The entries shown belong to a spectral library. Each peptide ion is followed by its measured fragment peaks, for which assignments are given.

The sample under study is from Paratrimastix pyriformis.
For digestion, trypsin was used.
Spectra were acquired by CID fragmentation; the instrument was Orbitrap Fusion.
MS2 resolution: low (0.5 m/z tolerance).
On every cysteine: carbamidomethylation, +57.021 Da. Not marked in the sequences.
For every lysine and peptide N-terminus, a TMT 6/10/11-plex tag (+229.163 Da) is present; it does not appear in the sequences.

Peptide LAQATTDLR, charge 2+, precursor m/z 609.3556
175.18	2	?
230.23	3	?
271.20	3	y2-NH3
288.24	60	y2
289.25	2	?
315.30	2	a1
343.24	4	b1
414.30	3	b2
542.43	5	b3
577.11	1	?
578.91	1	?
586.30	3	?
587.30	3	y5-H2O
588.23	1	?
592.83	2	?
600.44	8	p-H2O^2
613.45	1	?
621.11	2	?
676.22	2	y6
714.35	2	b5
804.35	2	?
815.46	2	b6
875.45	6	y8
912.45	2	b7-H2O
929.38	1	?
930.53	100	b7
932.79	1	?
988.60	2	?
1043.60	2	b8
1060.52	1	?
1062.49	3	?
1063.60	3	?
Certainty: confident, 99%

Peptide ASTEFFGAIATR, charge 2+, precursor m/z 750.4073
230.27	4	?
376.21	7	?
485.22	6	?
588.24	6	?
590.47	7	a4
618.23	12	b4
638.11	5	?
679.20	4	?
686.42	11	?
710.10	7	?
718.78	4	?
719.56	11	?
723.42	34	?
728.00	12	?
729.34	100	?
731.44	5	?
732.47	7	?
734.26	5	?
735.69	4	?
737.24	4	?
738.49	9	?
741.33	21	p-H2O^2
765.41	6	b5
785.30	7	?
830.54	4	?
882.55	13	y8
907.27	4	?
969.29	4	?
1011.42	5	y9
1040.61	15	b8
1112.62	6	y10
1153.73	8	b9
1199.66	9	y11
1224.74	4	b10
1270.80	6	?
1341.82	6	?
1342.81	6	?
1343.67	4	?
1344.73	16	?
1345.79	11	?
Certainty: confident, 99%

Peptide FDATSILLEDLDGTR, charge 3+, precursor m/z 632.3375
263.20	9	?
276.31	1	?
333.18	4	y3
358.23	2	?
423.73	4	?
432.76	3	?
448.17	6	y4
473.11	1	?
489.39	17	b7^2
516.35	1	?
526.21	5	?
544.31	37	y5-NH3
545.77	17	b8^2
546.69	2	?
561.24	3	y5
563.17	2	b3
571.31	2	?
610.21	7	?
610.97	1	?
619.84	5	?
620.50	4	?
623.73	1	?
658.26	1	?
667.85	3	b10^2
675.69	3	?
676.48	100	y6
724.53	8	b11^2
733.39	2	?
751.49	1	?
787.28	3	?
805.30	8	y7
807.97	2	?
810.81	1	?
816.99	29	?
818.07	3	?
860.96	5	b14^2
864.69	8	?
900.32	1	?
918.47	5	y8
977.53	5	b7
Certainty: confident, 99%